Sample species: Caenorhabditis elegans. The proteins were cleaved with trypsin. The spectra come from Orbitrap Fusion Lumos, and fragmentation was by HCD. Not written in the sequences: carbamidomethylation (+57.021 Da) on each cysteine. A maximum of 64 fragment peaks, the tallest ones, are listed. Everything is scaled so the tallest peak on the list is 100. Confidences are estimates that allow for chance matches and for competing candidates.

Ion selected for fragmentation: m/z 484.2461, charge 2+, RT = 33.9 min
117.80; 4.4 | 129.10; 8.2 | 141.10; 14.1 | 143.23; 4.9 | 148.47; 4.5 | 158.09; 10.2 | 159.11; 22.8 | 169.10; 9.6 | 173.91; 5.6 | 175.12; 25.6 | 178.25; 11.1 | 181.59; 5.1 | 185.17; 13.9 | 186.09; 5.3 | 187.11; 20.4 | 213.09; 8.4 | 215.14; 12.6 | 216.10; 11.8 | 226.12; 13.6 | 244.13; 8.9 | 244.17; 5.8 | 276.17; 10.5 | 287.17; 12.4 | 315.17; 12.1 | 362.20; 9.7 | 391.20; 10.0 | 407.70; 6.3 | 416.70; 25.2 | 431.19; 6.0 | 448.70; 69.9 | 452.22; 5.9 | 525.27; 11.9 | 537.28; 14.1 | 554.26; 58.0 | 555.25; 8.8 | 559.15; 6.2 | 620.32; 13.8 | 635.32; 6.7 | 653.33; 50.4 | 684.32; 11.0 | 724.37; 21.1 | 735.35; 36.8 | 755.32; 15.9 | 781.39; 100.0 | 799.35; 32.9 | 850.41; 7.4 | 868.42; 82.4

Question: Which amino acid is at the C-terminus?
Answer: Residue: arginine (R).

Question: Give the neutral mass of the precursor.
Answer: It is 966.478 Da, since (m/z − 1.00728) × 2 gives that value.

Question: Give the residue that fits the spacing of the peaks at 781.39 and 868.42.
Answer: The gap is 87.03, which matches serine (S), residue mass 87.03.

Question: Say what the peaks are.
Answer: y1 +R at 175.12 | y3 +TD at 391.20 | y4 +Y at 554.26 | y5 +V at 653.33 | y6 +A at 724.37 | y7 +G at 781.39 | y8 +S at 868.42 | b2 +VS at 187.11 | b3 +G at 244.13 | b4 +A at 315.17 | y1-NH3 at 158.09 | y5-H2O at 635.32 | y8-H2O at 850.41 | b2-H2O at 169.10 | b3-H2O at 226.12 | a2 at 159.11 | a4 at 287.17 | internal SGA at 216.10

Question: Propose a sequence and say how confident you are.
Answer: VSGAVYTDR
Certainty: very strong
Close rivals: none in contention

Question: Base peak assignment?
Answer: Ion y7 is the peak at m/z 781.39: the last 7 residues (GAVYTDR), charge 1+.

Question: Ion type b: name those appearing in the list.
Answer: b2, b3 and b4.

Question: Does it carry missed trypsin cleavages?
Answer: None present.